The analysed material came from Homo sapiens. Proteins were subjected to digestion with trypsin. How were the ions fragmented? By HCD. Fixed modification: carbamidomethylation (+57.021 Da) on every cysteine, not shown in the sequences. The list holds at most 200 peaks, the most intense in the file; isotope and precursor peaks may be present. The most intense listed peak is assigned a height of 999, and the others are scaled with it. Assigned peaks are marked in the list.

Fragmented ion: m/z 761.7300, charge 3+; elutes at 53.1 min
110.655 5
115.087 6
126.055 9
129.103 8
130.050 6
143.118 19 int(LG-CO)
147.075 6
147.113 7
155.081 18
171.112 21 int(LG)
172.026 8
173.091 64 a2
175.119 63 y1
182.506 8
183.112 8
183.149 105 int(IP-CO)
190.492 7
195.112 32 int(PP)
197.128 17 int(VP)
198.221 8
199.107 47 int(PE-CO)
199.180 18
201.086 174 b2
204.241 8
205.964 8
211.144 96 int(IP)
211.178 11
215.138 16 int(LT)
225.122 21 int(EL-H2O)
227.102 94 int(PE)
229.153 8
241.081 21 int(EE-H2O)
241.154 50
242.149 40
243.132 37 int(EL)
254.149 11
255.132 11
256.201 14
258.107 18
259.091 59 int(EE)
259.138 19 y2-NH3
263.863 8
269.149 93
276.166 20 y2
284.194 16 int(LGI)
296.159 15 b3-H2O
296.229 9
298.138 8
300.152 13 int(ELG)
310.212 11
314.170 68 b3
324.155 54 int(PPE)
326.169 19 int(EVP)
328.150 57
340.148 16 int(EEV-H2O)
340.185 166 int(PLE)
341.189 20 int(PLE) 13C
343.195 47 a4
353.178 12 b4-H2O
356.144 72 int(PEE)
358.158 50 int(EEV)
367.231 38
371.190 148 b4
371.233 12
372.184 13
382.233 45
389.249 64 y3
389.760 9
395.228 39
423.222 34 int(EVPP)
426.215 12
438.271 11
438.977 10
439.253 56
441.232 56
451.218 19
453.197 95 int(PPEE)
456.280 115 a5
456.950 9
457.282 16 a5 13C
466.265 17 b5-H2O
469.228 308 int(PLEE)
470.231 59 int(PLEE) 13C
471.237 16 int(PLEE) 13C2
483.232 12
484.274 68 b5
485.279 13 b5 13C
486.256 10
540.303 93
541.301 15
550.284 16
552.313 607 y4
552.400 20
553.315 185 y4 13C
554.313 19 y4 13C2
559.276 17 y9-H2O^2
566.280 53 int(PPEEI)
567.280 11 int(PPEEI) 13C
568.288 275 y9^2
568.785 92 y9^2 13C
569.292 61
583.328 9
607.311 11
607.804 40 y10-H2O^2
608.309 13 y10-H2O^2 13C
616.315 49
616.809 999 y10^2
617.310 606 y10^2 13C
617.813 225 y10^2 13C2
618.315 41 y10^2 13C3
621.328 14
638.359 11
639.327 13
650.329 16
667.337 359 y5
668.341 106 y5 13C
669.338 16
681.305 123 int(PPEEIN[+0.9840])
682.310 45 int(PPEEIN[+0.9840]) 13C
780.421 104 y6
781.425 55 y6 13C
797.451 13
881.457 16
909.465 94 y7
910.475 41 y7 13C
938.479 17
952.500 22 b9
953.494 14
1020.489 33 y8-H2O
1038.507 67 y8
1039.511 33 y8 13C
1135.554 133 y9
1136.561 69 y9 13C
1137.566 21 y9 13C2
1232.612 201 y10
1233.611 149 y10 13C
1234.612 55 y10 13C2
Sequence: AELGIPLEEVPPEEIN[+0.9840]YLTR (confidence 99%)
Molecular formula: C103H163N23O35 | Precursor error: -0.0 ppm | Intensity explained: 86% | Protein: Isopentenyl-diphosphate Delta-isomerase 1 (IDI1, Q13907) | Residues: 114-133 | Order not fixed by the main ion series: A1-E2, P6-E9